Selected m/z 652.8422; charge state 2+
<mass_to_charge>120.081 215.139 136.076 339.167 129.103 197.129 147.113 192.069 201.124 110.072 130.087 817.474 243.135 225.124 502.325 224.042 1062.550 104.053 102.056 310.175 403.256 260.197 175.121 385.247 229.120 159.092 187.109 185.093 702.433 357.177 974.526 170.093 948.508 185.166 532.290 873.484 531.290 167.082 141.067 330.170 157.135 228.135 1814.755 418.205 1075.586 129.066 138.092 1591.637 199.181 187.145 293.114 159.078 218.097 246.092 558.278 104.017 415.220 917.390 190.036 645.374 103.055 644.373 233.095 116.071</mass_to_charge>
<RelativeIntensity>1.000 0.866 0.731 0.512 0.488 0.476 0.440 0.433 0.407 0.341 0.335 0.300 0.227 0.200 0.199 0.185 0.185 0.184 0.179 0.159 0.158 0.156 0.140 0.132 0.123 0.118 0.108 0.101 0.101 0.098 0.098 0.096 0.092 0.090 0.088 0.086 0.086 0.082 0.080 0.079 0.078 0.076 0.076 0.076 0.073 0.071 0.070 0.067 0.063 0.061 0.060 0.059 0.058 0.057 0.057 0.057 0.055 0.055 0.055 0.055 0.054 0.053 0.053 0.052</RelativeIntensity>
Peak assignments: 147.11 is y1 +K; 260.20 is y2 +I; 403.26 is y3 +E(me); 502.33 is y4 +V; 817.47 is y7 +DSI; 948.51 is y8 +M; 1062.55 is y9 +N; 243.14 is b2 +EL; 357.18 is b3 +N; 129.10 is y1-18; 130.09 is y1-17; 385.25 is y3-18; 225.12 is b2-18; 339.17 is b3-18; 102.06 is a1; 215.14 is a2; 415.22 is internal DSIV; 104.05 is imm M
Possible sequences:
1. ELNMDSIVE(me)IK (confidence 0.90)
Molecular formula: C56H97N13O20S; Error: +0.4 ppm; Matched intensity: 42%; Protein's organism: Bacillus subtilis; Observed mass: 1303.670 Da; Order not fixed by the main ion series: E1-L2, D5-I7

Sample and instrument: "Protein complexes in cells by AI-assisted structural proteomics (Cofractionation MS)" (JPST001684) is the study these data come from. The sample comes from Bacillus subtilis subsp. subtilis str. 168. Recorded for this sample: strain: 168. Peptides were produced with trypsin as the protease. The instrument in this experiment was Q Exactive.